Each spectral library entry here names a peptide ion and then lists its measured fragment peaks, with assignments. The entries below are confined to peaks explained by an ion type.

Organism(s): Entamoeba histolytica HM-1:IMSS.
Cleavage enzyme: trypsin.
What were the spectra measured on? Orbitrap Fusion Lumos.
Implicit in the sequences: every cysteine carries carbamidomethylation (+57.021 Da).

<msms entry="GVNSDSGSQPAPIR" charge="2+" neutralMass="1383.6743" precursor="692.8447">
<Mz>157.097 174.088 175.119 184.072 185.056 202.082 203.067 216.098 226.118 271.140 288.203 299.099 313.151 317.109 340.161 358.173 368.229 385.256 404.141 455.189 456.173 456.293 473.200 536.319 553.345 560.228 605.795 664.381 681.403 683.842 768.435 808.434 814.332 825.456 894.477 895.470 912.489 1009.504 1027.516 1096.539 1114.547 1193.547 1210.578 1211.571 1228.592</Mz>
<rel_int>25 7 12 7 2 22 2 2 3 14 2 4 5 7 2 5 6 35 2 3 2 8 3 4 100 2 2 4 15 3 17 3 2 37 3 3 61 4 44 5 39 2 3 8 22</rel_int>
<ion>"b_2" "internal NS-CO" "y_1" "internal NS-H2O" "internal SD-H2O" "internal NS" "internal SD" "internal SQ" "internal QP" "b_3" "y_2" "internal NSD-H2O" "internal SQP" "internal NSD" "b_4-H2O" "b_4" "y_3-NH3" "y_3" "internal NSDS" "b_5-H2O" "b_5-NH3" "y_4" "b_5" "y_5-NH3" "y_5" "b_6" "y_12-H2O(2+)" "y_6-NH3" "y_6" "precursor-H2O(2+)" "y_7" "y_8-NH3" "b_9-H2O" "y_8" "y_9-H2O" "y_9-NH3" "y_9" "y_10-H2O" "y_10" "y_11-H2O" "y_11" "b_13-NH3" "b_13" "y_12-NH3" "y_12"</ion>
</msms>
Conf.: 0.99